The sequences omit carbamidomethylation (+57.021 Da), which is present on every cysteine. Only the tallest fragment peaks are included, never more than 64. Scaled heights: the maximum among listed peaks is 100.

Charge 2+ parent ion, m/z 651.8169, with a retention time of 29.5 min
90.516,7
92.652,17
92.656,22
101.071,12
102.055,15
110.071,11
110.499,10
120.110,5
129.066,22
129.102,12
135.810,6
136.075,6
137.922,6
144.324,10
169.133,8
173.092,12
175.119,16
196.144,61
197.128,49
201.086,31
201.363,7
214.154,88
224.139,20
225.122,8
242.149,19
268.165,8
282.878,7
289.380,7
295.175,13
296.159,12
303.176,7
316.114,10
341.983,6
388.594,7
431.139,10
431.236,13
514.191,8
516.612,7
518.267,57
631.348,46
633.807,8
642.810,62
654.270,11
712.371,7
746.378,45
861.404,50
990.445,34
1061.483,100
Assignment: QIAEDDLSQQR
Certainty: firm
PTMs: none | Matched intensity: 68% | Cleavages seen: 9 of 10 | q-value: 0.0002 | Source protein: Plectin b (LOC115567390, A0A671WSJ2) | Location: 2340-2350 | Species: Sparus aurata | Observed mass: 1301.619 Da
Peak annotations:
90.516,7 unassigned
92.652,17 unassigned
92.656,22 unassigned
101.071,12 a1
102.055,15 imm. E
110.071,11 unassigned
110.499,10 unassigned
120.110,5 unassigned
129.066,22 unassigned
129.102,12 unassigned
135.810,6 unassigned
136.075,6 unassigned
137.922,6 unassigned
144.324,10 unassigned
169.133,8 unassigned
173.092,12 int(AE-CO)
175.119,16 y1
196.144,61 unassigned
197.128,49 unassigned
201.086,31 int(AE)
201.363,7 unassigned
214.154,88 a2
224.139,20 b2-H2O
225.122,8 b2-NH3
242.149,19 b2
268.165,8 unassigned
282.878,7 unassigned
289.380,7 unassigned
295.175,13 b3-H2O
296.159,12 b3-NH3
303.176,7 y2
316.114,10 int(AED)
341.983,6 unassigned
388.594,7 unassigned
431.139,10 int(AEDD)
431.236,13 y3
514.191,8 unassigned
516.612,7 unassigned
518.267,57 y4
631.348,46 y5
633.807,8 unassigned
642.810,62 precursor-H2O(2+)
654.270,11 b6-H2O
712.371,7 unassigned
746.378,45 y6
861.404,50 y7
990.445,34 y8
1061.483,100 y9

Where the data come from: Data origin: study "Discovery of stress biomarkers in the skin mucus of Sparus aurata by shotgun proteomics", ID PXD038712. Sample origin: Sparus aurata. Sample details: material: skin mucus; treatment: hypoxia. Proteolytic enzyme: trypsin. Data were collected on Q Exactive.